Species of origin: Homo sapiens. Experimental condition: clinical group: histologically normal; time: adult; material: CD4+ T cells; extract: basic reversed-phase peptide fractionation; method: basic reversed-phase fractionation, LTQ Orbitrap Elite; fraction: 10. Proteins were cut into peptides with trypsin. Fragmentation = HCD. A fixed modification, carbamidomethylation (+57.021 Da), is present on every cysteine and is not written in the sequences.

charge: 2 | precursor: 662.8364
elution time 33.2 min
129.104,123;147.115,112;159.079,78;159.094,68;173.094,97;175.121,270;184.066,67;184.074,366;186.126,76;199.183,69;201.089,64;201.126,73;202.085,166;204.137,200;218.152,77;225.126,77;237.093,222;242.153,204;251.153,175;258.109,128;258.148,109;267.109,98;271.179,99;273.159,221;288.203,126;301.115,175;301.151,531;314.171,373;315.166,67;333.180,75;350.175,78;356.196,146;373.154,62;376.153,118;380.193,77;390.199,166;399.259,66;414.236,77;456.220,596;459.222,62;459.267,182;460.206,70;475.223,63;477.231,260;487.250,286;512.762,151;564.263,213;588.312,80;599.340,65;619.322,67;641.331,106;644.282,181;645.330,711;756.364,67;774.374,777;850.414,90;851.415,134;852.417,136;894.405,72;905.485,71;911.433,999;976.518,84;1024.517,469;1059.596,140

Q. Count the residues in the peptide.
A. Its length is 12 residues.

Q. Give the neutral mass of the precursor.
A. 1323.658 Da, i.e. (m/z − 1.00728) × 2.

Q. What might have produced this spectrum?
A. (carb)-SAVLHEGEGNIR
Estimated confidence: 99%

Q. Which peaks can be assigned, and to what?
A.
- 175.121: y1+
- 184.074: b2-H2O+
- 202.085: b2+
- 267.109: internal HE
- 271.179: y2-NH3+
- 273.159: a3+
- 288.203: y2+
- 301.115: internal EGN
- 301.151: b3+
- 380.193: internal LHE
- 414.236: b4+
- 456.220: y8++
- 459.267: y4+
- 512.762: y9++
- 588.312: y5+
- 645.330: y6+
- 756.364: y7-H2O+
- 774.374: y7+
- 894.405: y8-NH3+
- 911.433: y8+
- 1024.517: y9+

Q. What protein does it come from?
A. Vacuolar protein sorting-associated protein 41 homolog (VPS41, P49754), residues 164 to 175.